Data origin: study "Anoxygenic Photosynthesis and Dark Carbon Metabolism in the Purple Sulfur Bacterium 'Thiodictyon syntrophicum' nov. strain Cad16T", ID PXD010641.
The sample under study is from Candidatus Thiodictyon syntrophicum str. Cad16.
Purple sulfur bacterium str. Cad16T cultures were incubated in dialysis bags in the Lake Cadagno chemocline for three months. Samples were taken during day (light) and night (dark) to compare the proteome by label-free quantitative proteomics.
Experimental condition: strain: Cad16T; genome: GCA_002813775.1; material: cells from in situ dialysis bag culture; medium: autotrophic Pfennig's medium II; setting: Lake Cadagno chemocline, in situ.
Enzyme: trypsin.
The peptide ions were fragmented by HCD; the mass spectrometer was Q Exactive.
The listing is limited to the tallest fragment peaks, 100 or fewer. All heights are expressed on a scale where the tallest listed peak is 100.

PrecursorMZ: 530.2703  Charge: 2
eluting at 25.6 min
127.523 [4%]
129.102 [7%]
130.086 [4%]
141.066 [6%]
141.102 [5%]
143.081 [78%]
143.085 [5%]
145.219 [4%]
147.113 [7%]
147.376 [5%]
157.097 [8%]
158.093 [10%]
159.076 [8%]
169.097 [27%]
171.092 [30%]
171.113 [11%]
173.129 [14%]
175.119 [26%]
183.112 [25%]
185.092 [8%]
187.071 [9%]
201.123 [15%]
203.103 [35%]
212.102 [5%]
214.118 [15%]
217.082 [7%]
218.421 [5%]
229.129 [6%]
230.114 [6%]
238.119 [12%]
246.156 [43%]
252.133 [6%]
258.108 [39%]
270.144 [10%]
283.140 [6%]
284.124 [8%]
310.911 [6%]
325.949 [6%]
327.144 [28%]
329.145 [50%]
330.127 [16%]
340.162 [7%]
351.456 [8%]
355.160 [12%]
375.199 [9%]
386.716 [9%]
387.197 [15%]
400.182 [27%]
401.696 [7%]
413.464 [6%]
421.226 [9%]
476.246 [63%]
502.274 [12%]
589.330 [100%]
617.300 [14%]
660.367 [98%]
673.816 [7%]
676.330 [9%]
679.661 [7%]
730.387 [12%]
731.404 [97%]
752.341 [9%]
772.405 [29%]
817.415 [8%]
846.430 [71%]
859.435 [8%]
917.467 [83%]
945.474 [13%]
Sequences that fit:
1. AAADAALTEAR [90%]
Modifications: none | Molecular formula: C43H74N14O17 | Calculated monoisotopic mass: 1058.5356 Da | Intensity explained: 61% | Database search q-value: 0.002 | Protein's organism: Candidatus Thiodictyon | Measured neutral mass: 1058.526 Da
Ions assigned:
m/z 143.081: b2
m/z 158.093: y1-NH3
m/z 159.076: internal AD-CO
m/z 175.119: y1
m/z 187.071: internal AD
m/z 214.118: b3
m/z 229.129: y2-NH3
m/z 246.156: y2
m/z 258.108: internal AAD
m/z 329.145: b4
m/z 375.199: y3
m/z 400.182: b5
m/z 476.246: y4
m/z 589.330: y5
m/z 660.367: y6
m/z 731.404: y7
m/z 846.430: y8
m/z 917.467: y9